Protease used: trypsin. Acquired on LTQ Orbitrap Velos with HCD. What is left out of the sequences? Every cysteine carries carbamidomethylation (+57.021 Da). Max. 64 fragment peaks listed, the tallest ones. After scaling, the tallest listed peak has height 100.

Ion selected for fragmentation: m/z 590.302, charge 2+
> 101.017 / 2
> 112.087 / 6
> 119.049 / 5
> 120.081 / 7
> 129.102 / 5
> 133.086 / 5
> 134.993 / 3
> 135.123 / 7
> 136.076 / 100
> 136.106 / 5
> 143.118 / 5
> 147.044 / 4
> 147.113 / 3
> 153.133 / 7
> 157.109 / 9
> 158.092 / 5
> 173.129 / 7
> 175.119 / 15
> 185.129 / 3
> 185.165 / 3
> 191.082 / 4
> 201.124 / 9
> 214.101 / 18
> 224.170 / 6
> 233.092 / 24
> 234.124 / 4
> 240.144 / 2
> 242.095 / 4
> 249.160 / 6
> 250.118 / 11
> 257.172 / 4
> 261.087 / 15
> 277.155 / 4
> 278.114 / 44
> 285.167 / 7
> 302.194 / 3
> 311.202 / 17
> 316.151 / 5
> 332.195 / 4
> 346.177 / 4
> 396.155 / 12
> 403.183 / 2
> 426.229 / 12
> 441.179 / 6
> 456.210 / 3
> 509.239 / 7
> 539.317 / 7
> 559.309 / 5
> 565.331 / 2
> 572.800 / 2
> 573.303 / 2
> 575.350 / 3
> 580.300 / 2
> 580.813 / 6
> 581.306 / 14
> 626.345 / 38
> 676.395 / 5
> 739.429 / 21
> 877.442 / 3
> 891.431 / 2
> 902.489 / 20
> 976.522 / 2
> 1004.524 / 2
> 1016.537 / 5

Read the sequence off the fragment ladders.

The precursor at m/z 590.302 with charge 2+ has a neutral mass of 1178.589 Da.

We read the y series from the C-terminus, starting from water plus a proton (19.018):
y1 153.133: +134.115 = K(+6.02)
y2 224.170: +71.037 = A
y3 311.202: +87.032 = S
y4 426.229: +115.027 = D
y5 539.317: +113.088 = L/I
y6 626.345: +87.028 = S
y7 739.429: +113.084 = L/I
y8 902.489: +163.060 = Y
y9 1016.537: +114.048 = N
Final y -> MH+: 163.06 = Y

b series, N-terminal residue first, counted from a proton (1.007):
b2 278.114: +277.107 = a mass that would fit N + Y
b3 441.179: +163.065 = Y

The match is the peptide YNYLSLDSAK(+6.02). Its calculated mass is 1178.591 Da. The steps do not tell L from I, so the letters chosen there are not shown by the ladders.

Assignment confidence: near certain
Peak identities: 136.076 Y immonium, 278.114 b2+, 626.345 y6+, 739.429 y7+, 902.489 y8+, 311.202 y3+, 261.087 b2-NH3+, 426.229 y4+, 250.118 a2+, 201.124 internal-LS, 153.133 y1+, 539.317 y5+, 135.123 y1-H2O+, 173.129 internal-LS-CO, 249.160 internal-YL-CO, 441.179 b3+, 224.170 y2+, 1016.537 y9+, 316.151 internal-SLD, 136.106 y1-NH3+, 277.155 internal-YL, 403.183 internal-SLDS